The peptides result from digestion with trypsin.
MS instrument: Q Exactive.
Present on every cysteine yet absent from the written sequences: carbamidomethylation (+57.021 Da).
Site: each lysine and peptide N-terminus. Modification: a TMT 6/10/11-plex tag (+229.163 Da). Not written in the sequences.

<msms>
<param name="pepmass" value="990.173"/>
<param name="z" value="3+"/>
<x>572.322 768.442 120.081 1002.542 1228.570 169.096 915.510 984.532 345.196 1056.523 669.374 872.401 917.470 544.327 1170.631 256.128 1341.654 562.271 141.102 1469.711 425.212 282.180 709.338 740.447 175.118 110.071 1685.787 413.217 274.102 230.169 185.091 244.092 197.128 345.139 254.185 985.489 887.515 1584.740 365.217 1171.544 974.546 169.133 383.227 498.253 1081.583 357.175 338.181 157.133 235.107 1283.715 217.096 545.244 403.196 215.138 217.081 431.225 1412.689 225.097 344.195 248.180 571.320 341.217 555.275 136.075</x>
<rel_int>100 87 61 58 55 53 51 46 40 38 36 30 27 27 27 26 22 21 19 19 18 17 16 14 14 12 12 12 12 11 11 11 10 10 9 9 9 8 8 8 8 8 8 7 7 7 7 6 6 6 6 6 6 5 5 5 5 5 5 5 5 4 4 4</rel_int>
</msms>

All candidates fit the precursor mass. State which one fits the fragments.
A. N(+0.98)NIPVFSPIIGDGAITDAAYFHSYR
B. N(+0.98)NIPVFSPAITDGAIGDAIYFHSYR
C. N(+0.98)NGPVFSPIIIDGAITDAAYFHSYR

Option: B; peptide: N(+0.98)NIPVFSPAITDGAIGDAIYFHSYR. A count of matched b and y ions gives 12 for A, 23 for B and 7 for C.

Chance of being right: 0.98
Peak labels:
immonium H 110.071
immonium F 120.081
immonium Y 136.075
PA-CO internal 141.102
PA internal 169.096
PV-CO internal 169.133
y1 175.118
SP internal 185.091
PV internal 197.128
IT internal 215.138
TD internal 217.081
FS-H2O internal 217.096
HS internal 225.097
tag ion 230.169
FS internal 235.107
DGA internal 244.092
SPA internal 256.128
TDG internal 274.102
PAI internal 282.180
y2 338.181
PVF internal 344.195
TDGA internal 345.139
b1 345.196
DGAI internal 357.175
PAIT internal 383.227
FSPA internal 403.196
y3 425.212
PVFS internal 431.225
PAITD internal 498.253
a3 544.327
y4-NH3 545.244
PAITDG internal 555.275
y4 562.271
b3 572.322
b4 669.374
y5 709.338
a5 740.447
b5 768.442
y6 872.401
a6 887.515
b6 915.510
a7 974.546
b7-H2O 984.532
y7 985.489
b7 1002.542
y8 1056.523
b8-H2O 1081.583
b9 1170.631
y9 1171.544
y10 1228.570
b10 1283.715
y11 1341.654
y12 1412.689
y13 1469.711
y14 1584.740
y15 1685.787